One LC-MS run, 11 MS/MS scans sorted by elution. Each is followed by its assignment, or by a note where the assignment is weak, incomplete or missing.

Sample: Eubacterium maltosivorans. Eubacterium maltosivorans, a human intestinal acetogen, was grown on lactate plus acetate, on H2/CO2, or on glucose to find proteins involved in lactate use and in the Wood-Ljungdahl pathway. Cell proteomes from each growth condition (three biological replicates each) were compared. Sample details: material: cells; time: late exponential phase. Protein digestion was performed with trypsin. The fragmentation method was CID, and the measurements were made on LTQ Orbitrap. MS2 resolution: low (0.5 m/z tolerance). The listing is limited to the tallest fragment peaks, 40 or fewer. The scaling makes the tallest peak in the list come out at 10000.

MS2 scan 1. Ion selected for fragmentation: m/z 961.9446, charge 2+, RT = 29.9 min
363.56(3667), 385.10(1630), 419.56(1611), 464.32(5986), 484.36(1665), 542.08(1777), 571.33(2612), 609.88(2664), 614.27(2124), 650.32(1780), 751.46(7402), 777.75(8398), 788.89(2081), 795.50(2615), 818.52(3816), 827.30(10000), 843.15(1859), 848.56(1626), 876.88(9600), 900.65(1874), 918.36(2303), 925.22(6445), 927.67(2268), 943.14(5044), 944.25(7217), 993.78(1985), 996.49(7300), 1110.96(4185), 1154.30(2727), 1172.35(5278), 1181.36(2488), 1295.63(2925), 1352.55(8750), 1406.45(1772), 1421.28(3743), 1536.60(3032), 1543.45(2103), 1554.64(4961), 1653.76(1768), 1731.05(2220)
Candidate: AVVVN[+0.9840]SGNANAC[+71.0371]TGETGMR
Probability correct: 98%
Runners-up: none in contention
Explained peaks:
* 464.32 = y(4)
* 650.32 = y(6)
* 751.46 = y(7)
* 925.22 = y(8)
* 996.49 = y(9)
* 1181.36 = y(11)
* 1295.63 = y(12)
* 1352.55 = y(13)
* 1554.64 = y(15)
* 777.75 = y(15)^2+
* 1653.76 = y(16)
* 827.30 = y(16)^2+
* 876.88 = y(17)^2+
* 484.36 = b(5)
* 571.33 = b(6)
* 927.67 = b(10)
* 1172.35 = b(12)
* 795.50 = b(9)-H2O

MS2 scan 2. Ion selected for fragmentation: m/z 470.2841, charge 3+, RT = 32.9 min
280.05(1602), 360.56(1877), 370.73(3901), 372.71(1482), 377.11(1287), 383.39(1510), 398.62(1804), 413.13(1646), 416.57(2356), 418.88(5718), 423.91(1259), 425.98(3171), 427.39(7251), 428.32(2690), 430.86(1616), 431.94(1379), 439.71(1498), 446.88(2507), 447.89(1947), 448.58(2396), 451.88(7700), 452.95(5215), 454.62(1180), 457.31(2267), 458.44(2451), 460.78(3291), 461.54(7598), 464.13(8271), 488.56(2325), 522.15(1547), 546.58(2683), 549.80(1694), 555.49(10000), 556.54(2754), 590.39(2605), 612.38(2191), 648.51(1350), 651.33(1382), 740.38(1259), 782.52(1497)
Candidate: LAGKIAN[+0.9840]NAPIAVR
Probability correct: 55%
Runners-up: LAGKIANNAPIAVR as its M+1 isotope (prob. 25%); LAGKIANN[+0.9840]APIAVR (prob. 10%)
Explained peaks under the best match:
* 458.44 = y(4)
* 555.49 = y(5)
* 740.38 = y(7)
* 370.73 = y(7)^2+
* 464.13 = y(9)^2+
* 648.51 = y(13)^2+
* 418.88 = b(9)-H2O^2+
* 556.54 = y(5) isotope

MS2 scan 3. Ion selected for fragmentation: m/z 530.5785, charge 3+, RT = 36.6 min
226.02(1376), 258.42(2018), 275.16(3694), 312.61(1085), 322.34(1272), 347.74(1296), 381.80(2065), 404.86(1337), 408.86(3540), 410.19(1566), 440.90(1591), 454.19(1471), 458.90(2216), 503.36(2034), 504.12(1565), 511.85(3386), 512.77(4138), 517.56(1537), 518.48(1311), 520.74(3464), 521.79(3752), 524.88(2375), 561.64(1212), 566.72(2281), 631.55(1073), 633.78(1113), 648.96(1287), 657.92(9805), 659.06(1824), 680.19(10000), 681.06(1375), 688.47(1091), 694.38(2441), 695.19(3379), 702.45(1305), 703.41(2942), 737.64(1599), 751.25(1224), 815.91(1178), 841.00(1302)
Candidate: DDGGLHVDFDKDQK as its M+1 isotope
Probability correct: 98%
Runners-up: none in contention
Explained peaks:
* 275.16 = y(2)
* 566.72 = y(9)^2+
* 680.19 = y(12)^2+
* 737.64 = y(13)^2+
* 694.38 = b(7)
* 347.74 = b(7)^2+
* 657.92 = b(12)^2+
* 648.96 = b(12)-H2O^2+

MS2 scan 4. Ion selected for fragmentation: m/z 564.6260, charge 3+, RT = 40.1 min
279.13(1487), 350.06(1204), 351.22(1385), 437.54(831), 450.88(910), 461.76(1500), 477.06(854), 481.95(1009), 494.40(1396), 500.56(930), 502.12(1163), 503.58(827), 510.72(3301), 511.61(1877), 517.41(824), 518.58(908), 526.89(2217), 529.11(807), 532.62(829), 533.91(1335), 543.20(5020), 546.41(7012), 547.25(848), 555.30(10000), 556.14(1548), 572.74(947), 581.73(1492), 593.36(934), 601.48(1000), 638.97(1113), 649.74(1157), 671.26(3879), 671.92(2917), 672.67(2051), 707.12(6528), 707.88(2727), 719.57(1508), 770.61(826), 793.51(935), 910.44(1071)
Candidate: M[+15.9949]MAGVDRSGVAAIPTAK as its M+1 isotope
Probability correct: 55%
Runners-up: MM[+15.9949]AGVDRSGVAAIPTAK as its M+1 isotope (prob. 30%)
The peaks do not settle the modification site.
Explained peaks under the best match:
* 529.11 = y(5)
* 770.61 = y(8)
* 593.36 = y(12)^2+
* 707.12 = y(15)^2+
* 279.13 = b(2)
* 350.06 = b(3)
* 510.72 = b(10)^2+
* 546.41 = b(11)^2+
* 581.73 = b(12)^2+
* 572.74 = b(12)-H2O^2+
* 671.26 = y(7) or y(14)^2+

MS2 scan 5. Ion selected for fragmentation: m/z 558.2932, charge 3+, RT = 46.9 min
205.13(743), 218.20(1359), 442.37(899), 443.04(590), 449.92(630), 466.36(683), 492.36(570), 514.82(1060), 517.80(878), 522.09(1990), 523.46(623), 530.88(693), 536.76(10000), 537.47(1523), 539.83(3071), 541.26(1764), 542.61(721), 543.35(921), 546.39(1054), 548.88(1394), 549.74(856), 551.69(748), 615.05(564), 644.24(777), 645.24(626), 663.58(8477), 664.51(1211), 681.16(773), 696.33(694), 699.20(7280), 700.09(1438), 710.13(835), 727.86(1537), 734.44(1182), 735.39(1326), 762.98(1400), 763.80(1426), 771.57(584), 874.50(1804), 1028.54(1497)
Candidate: M[+15.9949]GAAPSIPLKEEVDAK as its M+1 isotope
Probability correct: 99%
Runners-up: none in contention
Explained peaks:
* 218.20 = y(2)
* 1028.54 = y(9)
* 514.82 = y(9)^2+
* 615.05 = y(11)^2+
* 663.58 = y(12)^2+
* 699.20 = y(13)^2+
* 734.44 = y(14)^2+
* 762.98 = y(15)^2+
* 205.13 = b(2)
* 644.24 = b(7)
* 727.86 = b(14)^2+
* 763.80 = b(15)^2+
* 543.35 = y(5)-H2O

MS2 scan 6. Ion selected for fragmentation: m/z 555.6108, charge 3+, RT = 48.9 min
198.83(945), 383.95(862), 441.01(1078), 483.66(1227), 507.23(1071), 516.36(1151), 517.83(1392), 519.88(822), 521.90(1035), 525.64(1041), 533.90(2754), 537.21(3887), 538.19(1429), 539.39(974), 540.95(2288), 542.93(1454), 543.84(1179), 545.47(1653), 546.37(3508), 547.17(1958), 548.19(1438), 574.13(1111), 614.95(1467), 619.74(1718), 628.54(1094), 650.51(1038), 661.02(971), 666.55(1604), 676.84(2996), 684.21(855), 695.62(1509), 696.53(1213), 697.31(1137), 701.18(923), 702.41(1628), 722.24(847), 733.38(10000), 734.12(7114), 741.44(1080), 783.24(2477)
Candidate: VVINMGLGDC[+71.0371]KDNSK as its M+1 isotope
Probability correct: 90%
Runners-up: none in contention
Explained peaks:
* 441.01 = y(7)^2+
* 525.64 = y(9)^2+
* 619.74 = y(11)^2+
* 676.84 = y(12)^2+
* 733.38 = y(13)^2+
* 783.24 = y(14)^2+
* 537.21 = b(10)^2+

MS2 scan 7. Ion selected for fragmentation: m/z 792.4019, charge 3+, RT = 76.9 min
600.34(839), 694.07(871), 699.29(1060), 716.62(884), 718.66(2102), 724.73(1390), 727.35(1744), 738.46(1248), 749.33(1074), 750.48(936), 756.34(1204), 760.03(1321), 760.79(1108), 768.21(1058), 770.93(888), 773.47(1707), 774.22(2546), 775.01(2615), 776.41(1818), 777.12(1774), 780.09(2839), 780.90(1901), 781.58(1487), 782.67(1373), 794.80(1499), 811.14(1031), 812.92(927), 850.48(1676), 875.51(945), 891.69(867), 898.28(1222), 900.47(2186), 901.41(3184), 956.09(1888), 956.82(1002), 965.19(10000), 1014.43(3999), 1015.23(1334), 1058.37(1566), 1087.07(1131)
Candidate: SDGSVETLDQPEKIYVDHITK as its M+1 isotope
Probability correct: 80%
Runners-up: none in contention
Explained peaks:
* 875.51 = y(7)
* 900.47 = y(15)^2+
* 965.19 = y(16)^2+
* 1014.43 = y(17)^2+
* 1058.37 = y(18)^2+
* 694.07 = b(13)^2+

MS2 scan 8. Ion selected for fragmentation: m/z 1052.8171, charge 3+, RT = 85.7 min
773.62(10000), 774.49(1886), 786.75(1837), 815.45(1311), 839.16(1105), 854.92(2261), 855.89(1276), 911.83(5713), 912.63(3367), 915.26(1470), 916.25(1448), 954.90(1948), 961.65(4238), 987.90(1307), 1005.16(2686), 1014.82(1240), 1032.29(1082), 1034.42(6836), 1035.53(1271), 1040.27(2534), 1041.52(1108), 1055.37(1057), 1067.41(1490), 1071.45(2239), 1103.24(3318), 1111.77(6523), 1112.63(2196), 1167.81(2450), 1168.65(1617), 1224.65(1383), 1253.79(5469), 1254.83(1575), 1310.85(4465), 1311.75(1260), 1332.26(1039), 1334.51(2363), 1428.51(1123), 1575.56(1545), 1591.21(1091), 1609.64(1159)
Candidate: EYLENGNIVNSVNYPNC[+71.0371]SMGVC[+71.0371]NSVHR as its M+2 isotope
Probability correct: 95%
Runners-up: none in contention
Explained peaks:
* 1334.51 = y(11)
* 773.62 = y(13)^2+
* 854.92 = y(14)^2+
* 911.83 = y(15)^2+
* 961.65 = y(16)^2+
* 1005.16 = y(17)^2+
* 1111.77 = y(19)^2+
* 1253.79 = y(22)^2+
* 1310.85 = y(23)^2+
* 954.90 = y(25)^3+
* 1609.64 = b(14)
* 1041.52 = b(18)^2+

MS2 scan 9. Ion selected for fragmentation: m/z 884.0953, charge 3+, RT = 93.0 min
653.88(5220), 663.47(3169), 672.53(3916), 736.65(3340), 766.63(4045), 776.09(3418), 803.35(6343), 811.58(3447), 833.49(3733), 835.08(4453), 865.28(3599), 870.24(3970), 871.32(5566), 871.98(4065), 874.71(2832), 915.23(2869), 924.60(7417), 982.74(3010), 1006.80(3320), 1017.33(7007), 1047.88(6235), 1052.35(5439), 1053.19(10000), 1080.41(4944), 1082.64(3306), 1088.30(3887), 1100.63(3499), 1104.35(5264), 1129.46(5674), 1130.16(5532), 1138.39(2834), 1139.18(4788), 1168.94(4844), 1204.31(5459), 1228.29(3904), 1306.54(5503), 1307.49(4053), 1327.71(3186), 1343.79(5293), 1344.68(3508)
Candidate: EIAEIMDKVAKDPENMTNLDAC[+71.0371]K as its M+1 isotope
Probability correct: 55%
Runners-up: EIAEIMDKVAKDPEN[+0.9840]MTNLDAC[+71.0371]K (prob. 15%); EIAEIMDKVAKDPENMTN[+0.9840]LDAC[+71.0371]K (prob. 5%)
Explained peaks under the best match:
* 1080.41 = y(9)
* 1306.54 = y(11)
* 653.88 = y(11)^2+
* 924.60 = y(16)^2+
* 1047.88 = y(18)^2+
* 1104.35 = y(19)^2+
* 1168.94 = y(20)^2+
* 1204.31 = y(21)^2+
* 1100.63 = b(10)
* 672.53 = b(12)^2+
* 1129.46 = b(20)^2+
* 915.23 = y(16)-H2O^2+
* 1307.49 = y(11) isotope

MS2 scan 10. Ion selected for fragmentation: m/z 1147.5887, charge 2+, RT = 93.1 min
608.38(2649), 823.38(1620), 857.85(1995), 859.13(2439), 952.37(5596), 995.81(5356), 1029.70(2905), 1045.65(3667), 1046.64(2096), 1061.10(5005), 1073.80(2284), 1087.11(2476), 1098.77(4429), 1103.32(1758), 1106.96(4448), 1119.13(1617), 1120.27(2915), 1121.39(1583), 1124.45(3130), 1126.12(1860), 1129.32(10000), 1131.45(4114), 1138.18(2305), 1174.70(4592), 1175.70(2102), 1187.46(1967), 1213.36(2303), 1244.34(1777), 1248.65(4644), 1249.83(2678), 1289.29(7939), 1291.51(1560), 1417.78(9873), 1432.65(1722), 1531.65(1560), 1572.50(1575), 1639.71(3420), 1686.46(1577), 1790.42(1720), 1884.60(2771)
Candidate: GVFSPSSTIKDEPINIGGYSPK as its M+1 isotope
Probability correct: 90%
Runners-up: none in contention
Explained peaks:
* 608.38 = y(6)
* 1045.65 = y(10)
* 1174.70 = y(11)
* 1417.78 = y(13)
* 952.37 = y(18)^2+
* 995.81 = y(19)^2+
* 1248.65 = b(12)
* 1138.18 = prec-H2O^2+
* 1046.64 = y(10) isotope
* 1175.70 = y(11) isotope
* 1249.83 = b(12) isotope

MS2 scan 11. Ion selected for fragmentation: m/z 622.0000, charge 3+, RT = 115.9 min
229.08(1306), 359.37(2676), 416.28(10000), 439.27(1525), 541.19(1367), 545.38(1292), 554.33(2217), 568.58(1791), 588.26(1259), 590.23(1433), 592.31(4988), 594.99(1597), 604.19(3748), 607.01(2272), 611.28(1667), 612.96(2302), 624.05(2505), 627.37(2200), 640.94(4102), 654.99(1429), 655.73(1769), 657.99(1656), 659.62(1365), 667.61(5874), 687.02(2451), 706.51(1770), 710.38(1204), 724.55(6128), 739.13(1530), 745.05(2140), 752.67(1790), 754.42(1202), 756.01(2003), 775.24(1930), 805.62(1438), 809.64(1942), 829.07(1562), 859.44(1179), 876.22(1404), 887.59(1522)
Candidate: TDASLKNDVYNLLGIRA as its M+1 isotope
Probability correct: 98%
Runners-up: none in contention
Explained peaks:
* 359.37 = y(3)
* 416.28 = y(4)
* 745.05 = y(13)^2+
* 554.33 = b(10)^2+
* 611.28 = b(11)^2+
* 667.61 = b(12)^2+
* 724.55 = b(13)^2+
* 809.64 = b(15)^2+
* 887.59 = b(16)^2+
* 592.31 = b(16)^3+
* 229.08 = y(2)-NH3
* 545.38 = b(10)-H2O^2+
* 588.26 = y(16)^3+ or a(6)